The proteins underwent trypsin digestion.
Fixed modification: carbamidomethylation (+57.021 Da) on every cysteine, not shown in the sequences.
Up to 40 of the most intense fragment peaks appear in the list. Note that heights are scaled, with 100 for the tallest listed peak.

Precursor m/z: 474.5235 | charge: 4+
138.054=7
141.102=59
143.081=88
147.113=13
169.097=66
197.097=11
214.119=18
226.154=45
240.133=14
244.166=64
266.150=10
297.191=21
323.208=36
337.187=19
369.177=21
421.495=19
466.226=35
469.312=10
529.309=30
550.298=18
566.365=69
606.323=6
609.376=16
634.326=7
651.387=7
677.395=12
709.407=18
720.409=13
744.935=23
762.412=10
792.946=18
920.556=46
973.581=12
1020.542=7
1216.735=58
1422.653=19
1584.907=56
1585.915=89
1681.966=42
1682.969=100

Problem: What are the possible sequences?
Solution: AAAPPAAEPAKPKEPPKPK, probability 99%

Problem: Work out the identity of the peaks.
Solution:
* 141.102 = AP-CO internal
* 143.081 = b2
* 147.113 = y1
* 169.097 = AP internal
* 214.119 = b3
* 226.154 = y2-H2O
* 240.133 = AAP internal
* 244.166 = y2
* 266.150 = APP internal
* 297.191 = PAK internal
* 323.208 = PPK internal
* 337.187 = AAPP internal
* 369.177 = PAAE internal
* 466.226 = PPAAE internal
* 469.312 = y4
* 550.298 = b7
* 566.365 = y5
* 651.387 = PAKPKE internal
* 677.395 = y6-H2O
* 762.412 = b16++
* 920.556 = y8
* 1216.735 = y11
* 1584.907 = y15
* 1585.915 = y15 13C
* 1681.966 = y16

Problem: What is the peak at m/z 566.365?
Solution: You are looking at y5 at m/z 566.365, which corresponds to the last 5 residues (PPKPK), charge 1+.